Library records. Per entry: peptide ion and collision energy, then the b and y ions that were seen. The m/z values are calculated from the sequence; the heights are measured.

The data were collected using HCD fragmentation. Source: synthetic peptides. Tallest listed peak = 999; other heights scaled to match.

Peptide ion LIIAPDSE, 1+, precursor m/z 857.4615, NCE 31
148.060/40 = y(1), 227.175/420 = b(2), 235.092/80 = y(2),
340.259/280 = b(3), 350.119/50 = y(3), 411.297/70 = b(4),
447.172/999 = y(4), 518.209/320 = y(5), 631.293/20 = y(6)

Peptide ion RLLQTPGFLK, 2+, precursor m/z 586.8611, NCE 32
147.113/629 = y(1), 260.197/430 = y(2), 270.192/20 = b(2),
306.695/30 = b(5)++, 383.277/50 = b(3), 383.732/70 = b(7)++,
407.265/70 = y(3), 457.266/50 = b(8)++, 464.287/50 = y(4),
511.335/170 = b(4), 513.808/20 = b(9)++, 561.340/290 = y(5),
612.383/420 = b(5), 662.387/70 = y(6), 766.457/599 = b(7),
790.446/20 = y(7), 903.530/30 = y(8), 913.525/999 = b(8),
1016.614/40 = y(9), 1026.609/519 = b(9)

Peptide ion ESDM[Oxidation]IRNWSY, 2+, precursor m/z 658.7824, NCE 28
182.081/949 = y(1), 217.082/100 = b(2), 269.113/999 = y(2),
332.109/70 = b(3), 431.690/20 = b(7)++, 455.193/60 = y(3),
479.144/120 = b(4), 524.729/100 = b(8)++, 568.245/120 = b(9)++,
569.235/10 = y(4), 592.228/30 = b(5), 725.337/669 = y(5),
748.329/120 = b(6), 838.421/270 = y(6), 862.372/260 = b(7),
985.456/130 = y(7), 1048.452/350 = b(8), 1100.483/230 = y(8),
1135.484/200 = b(9), 1187.515/50 = y(9)

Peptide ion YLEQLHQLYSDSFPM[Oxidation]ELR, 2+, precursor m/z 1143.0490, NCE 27
175.119/235 = y(1), 277.155/176 = b(2), 288.203/411 = y(2),
534.256/411 = b(4), 647.340/353 = b(5), 661.334/940 = y(5),
784.399/823 = b(6), 808.402/176 = y(6), 819.883/588 = y(13)++,
876.425/235 = y(14)++, 895.434/823 = y(7), 912.457/999 = b(7),
940.454/176 = y(15)++, 1004.975/353 = y(16)++, 1010.461/176 = y(8),
1025.542/999 = b(8), 1097.493/764 = y(9), 1188.605/411 = b(9),
1260.557/881 = y(10), 1275.637/118 = b(10), 1373.641/764 = y(11),
1390.664/646 = b(11), 1477.696/118 = b(12), 1501.699/764 = y(12),
1624.764/353 = b(13), 1638.758/588 = y(13)

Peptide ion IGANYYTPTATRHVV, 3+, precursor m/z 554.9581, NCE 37
118.086/20 = y(1), 171.113/480 = b(2), 217.155/50 = y(2),
242.150/70 = b(3), 354.214/50 = y(3), 356.193/40 = b(4),
392.227/20 = y(7)++, 440.754/390 = y(8)++, 491.277/120 = y(9)++,
519.256/60 = b(5), 572.809/20 = y(10)++, 611.362/110 = y(5),
654.341/10 = y(11)++, 682.399/200 = y(6), 783.447/210 = y(7),
880.500/999 = y(8), 981.548/270 = y(9), 1144.611/160 = y(10),
1307.674/30 = y(11)

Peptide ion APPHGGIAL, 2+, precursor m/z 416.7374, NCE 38
132.102/999 = y(1), 169.097/240 = b(2), 203.139/330 = y(2),
266.150/340 = b(3), 403.209/60 = b(4), 517.252/250 = b(6),
567.325/80 = y(6), 630.336/509 = b(7), 664.378/70 = y(7),
701.373/70 = b(8), 761.430/40 = y(8)

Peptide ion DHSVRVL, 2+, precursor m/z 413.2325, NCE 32
132.102/50 = y(1), 253.093/539 = b(2), 298.151/90 = b(5)++,
340.125/30 = b(3), 347.685/100 = b(6)++, 355.719/220 = y(6)++,
387.271/50 = y(3), 486.340/140 = y(4), 573.372/999 = y(5)

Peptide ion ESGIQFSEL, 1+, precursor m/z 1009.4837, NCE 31
217.082/579 = b(2), 274.103/999 = b(3), 348.177/125 = y(3),
387.187/715 = b(4), 495.245/159 = y(4), 515.246/500 = b(5),
623.304/307 = y(5), 662.314/375 = b(6), 749.346/125 = b(7)